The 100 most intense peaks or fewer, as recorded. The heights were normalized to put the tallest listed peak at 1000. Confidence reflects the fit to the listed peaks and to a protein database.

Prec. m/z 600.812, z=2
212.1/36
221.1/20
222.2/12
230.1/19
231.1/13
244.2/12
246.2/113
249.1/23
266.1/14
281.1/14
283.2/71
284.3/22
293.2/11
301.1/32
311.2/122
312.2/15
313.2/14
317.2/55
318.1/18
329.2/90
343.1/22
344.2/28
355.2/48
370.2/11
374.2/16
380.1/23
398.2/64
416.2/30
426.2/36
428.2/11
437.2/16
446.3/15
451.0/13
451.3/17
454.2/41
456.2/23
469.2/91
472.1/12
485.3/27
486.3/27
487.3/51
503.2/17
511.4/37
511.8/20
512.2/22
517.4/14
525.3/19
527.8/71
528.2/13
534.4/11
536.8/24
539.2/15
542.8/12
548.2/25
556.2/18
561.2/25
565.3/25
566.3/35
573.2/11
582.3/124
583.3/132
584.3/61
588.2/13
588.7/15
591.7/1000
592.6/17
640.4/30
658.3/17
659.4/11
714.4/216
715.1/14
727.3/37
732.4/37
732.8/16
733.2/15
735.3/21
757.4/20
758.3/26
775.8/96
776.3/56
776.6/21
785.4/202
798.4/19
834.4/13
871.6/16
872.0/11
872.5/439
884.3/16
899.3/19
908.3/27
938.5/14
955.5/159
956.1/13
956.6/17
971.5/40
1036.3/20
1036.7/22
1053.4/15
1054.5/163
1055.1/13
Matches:
- AGTVSANPGEAVK, firm
Modifications: none; Molecular formula: C50H85N15O19; Calculated monoisotopic mass: 1199.6146 Da; Bonds covered: 8 of 12; From protein: Ribosomal protein (AB1Y20_022200, A0AB34JFN0); Protein positions: 179-191; Neutral mass: 1199.609 Da
Fragment matches:
- y2 +VK, 246.2
- y3 +A, 317.2
- y7, 714.4
- y8 +A, 785.4
- y9 +S, 872.5
- y10 +V, 971.5
- y11²⁺ +T, 536.8
- b4, 329.2
- b5 +S, 416.2
- b6 +A, 487.3
- b11, 955.5
- b12 +V, 1054.5
- y5-H2O, 485.3
- y6-H2O, 582.3
- b3-H2O, 212.1
- b4-H2O, 311.2
- b5-H2O, 398.2
- b6-H2O, 469.2
- b7-H2O, 583.3
- a9, 727.3
- p-H2O²⁺, 591.7

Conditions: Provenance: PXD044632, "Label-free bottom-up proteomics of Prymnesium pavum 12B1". Sample source (organism): Prymnesium parvum. Bottom-up label-free proteomics of the haptophyte alga Prymnesium parvum strain 12B1, aimed at finding tryptic peptides that confirm expression of the putative giant PKZILLA polyketide synthase proteins. One cell pellet was digested and injected three times as technical replicates. Conditions of this sample: strain: 12B1; material: lyophilized cell pellet; extract: tryptic peptides (urea/SDS lysate). Proteins were digested with trypsin. The peptide ions were fragmented by CID; the mass spectrometer was Orbitrap Fusion. Low-resolution MS/MS; allow 0.5 m/z on fragment masses.